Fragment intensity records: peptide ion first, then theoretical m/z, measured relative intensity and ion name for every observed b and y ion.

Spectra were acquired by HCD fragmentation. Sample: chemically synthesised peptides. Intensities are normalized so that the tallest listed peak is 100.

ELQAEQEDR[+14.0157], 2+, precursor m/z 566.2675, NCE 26
<peaks>
[189.135,8] "y1"
[243.134,9] "b2"
[281.135,1] "y4++"
[304.162,10] "y2"
[345.656,2] "y5++"
[371.193,12] "b3"
[433.204,20] "y3"
[442.230,2] "b4"
[445.204,23] "y7++"
[501.746,4] "y8++"
[561.263,43] "y4"
[571.272,2] "b5"
[690.305,53] "y5"
[761.342,100] "y6"
[889.401,37] "y7"
</peaks>

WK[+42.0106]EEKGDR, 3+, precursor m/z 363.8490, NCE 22
<peaks>
[159.092,15] "immonium W"
[175.119,8] "y1"
[238.135,3] "y4++"
[290.146,1] "y2"
[302.656,7] "y5++"
[347.167,22] "y3"
[357.192,4] "b2"
[367.177,6] "y6++"
[452.230,100] "y7++"
[458.214,2] "b7++"
[475.262,2] "y4"
[486.235,5] "b3"
[604.305,3] "y5"
[615.277,2] "b4"
[733.348,1] "y6"
</peaks>

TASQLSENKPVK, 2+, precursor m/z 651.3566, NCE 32
<peaks>
[147.113,23] "y1"
[173.092,48] "b2"
[246.181,3] "y2"
[260.124,9] "b3"
[343.234,41] "y3"
[388.183,13] "b4"
[457.769,6] "y8++"
[471.329,8] "y4"
[501.267,9] "b5"
[521.798,6] "y9++"
[565.314,59] "y10++"
[585.372,13] "y5"
[588.299,3] "b6"
[600.833,14] "y11++"
[714.414,14] "y6"
[717.341,1] "b7"
[801.446,100] "y7"
[831.384,1] "b8"
[914.531,67] "y8"
[1042.589,11] "y9"
[1056.532,1] "b10"
[1129.621,34] "y10"
[1155.600,3] "b11"
</peaks>

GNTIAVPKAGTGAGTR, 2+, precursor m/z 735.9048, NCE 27
<peaks>
[273.119,11] "b3"
[386.203,4] "b4"
[457.241,11] "b5"
[458.254,8] "y10++"
[507.788,5] "y11++"
[543.307,5] "y12++"
[556.309,8] "b6"
[599.849,5] "y13++"
[619.316,4] "y7"
[650.373,5] "y14++"
[690.353,5] "y8"
[818.448,3] "y9"
[915.501,100] "y10"
[1014.569,14] "y11"
[1085.606,19] "y12"
[1198.690,1] "y13"
</peaks>

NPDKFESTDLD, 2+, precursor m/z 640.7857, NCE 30
<peaks>
[134.045,19] "y1"
[212.103,13] "b2"
[247.129,57] "y2"
[327.130,7] "b3"
[455.225,14] "b4"
[517.725,67] "b9++"
[583.764,19] "y10++"
[602.293,14] "b5"
[731.336,19] "b6"
[818.368,5] "b7"
[919.416,7] "b8"
[954.441,5] "y8"
[1034.443,100] "b9"
[1069.468,7] "y9"
</peaks>

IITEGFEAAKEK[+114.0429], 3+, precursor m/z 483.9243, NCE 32
<peaks>
[227.175,30] "b2"
[259.650,1] "y3++"
[295.169,2] "y4++"
[328.223,4] "b3"
[330.687,3] "y5++"
[395.209,1] "y6++"
[457.266,3] "b4"
[468.743,1] "y7++"
[497.254,3] "y8++"
[514.287,17] "b5"
[518.293,67] "y3"
[589.330,92] "y4"
[612.299,7] "y10++"
[660.367,100] "y5"
[661.356,54] "b6"
[789.410,50] "y6"
[790.398,30] "b7"
[936.479,16] "y7"
[993.500,57] "y8"
[1122.543,7] "y9"
[1223.590,2] "y10"
</peaks>

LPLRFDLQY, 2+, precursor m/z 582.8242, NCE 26
<peaks>
[182.081,51] "y1"
[211.144,10] "b2"
[310.140,20] "y2"
[324.228,2] "b3"
[371.716,13] "b6++"
[423.224,3] "y3"
[428.258,16] "b7++"
[480.329,8] "b4"
[492.287,100] "b8++"
[526.282,50] "y8++"
[627.398,4] "b5"
[685.319,1] "y5"
[742.425,33] "b6"
[841.420,5] "y6"
[855.509,70] "b7"
[954.504,13] "y7"
[983.567,53] "b8"
[1051.557,17] "y8"
</peaks>

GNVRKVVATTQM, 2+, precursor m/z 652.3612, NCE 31
<peaks>
[150.058,18] "y1"
[172.072,12] "b2"
[278.117,88] "y2"
[379.165,47] "y3"
[427.241,12] "b4"
[463.283,24] "b9++"
[480.212,18] "y4"
[513.806,35] "b10++"
[555.336,24] "b5"
[577.836,82] "b11++"
[654.405,53] "b6"
[753.473,100] "b7"
[824.510,94] "b8"
[925.558,65] "b9"
[1026.605,82] "b10"
</peaks>

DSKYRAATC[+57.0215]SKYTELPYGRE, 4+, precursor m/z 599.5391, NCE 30
<peaks>
[148.060,19] "y1"
[203.066,2] "b2"
[311.153,48] "y5++"
[361.183,7] "y3"
[367.695,4] "y6++"
[396.704,2] "b7++"
[447.227,2] "b8++"
[511.577,3] "b13+++"
[524.246,19] "y4"
[527.243,2] "b9++"
[554.591,6] "b14+++"
[592.286,15] "b15+++"
[621.299,100] "y5"
[624.637,2] "b16+++"
[634.806,8] "b11++"
[688.998,6] "y17+++"
[716.338,8] "b12++"
[731.697,4] "y18+++"
[734.383,9] "y6"
[766.862,4] "b13++"
[792.400,2] "b7"
[831.383,14] "b14++"
[863.426,5] "y7"
[887.925,9] "b15++"
[936.451,3] "b16++"
[964.473,3] "y8"
</peaks>

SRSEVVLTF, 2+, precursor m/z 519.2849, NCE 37
<peaks>
[166.086,58] "y1"
[244.140,3] "b2"
[267.134,43] "y2"
[436.745,2] "b8++"
[460.215,27] "b4"
[559.283,54] "b5"
[658.352,100] "b6"
[771.436,50] "b7"
[872.484,8] "b8"
</peaks>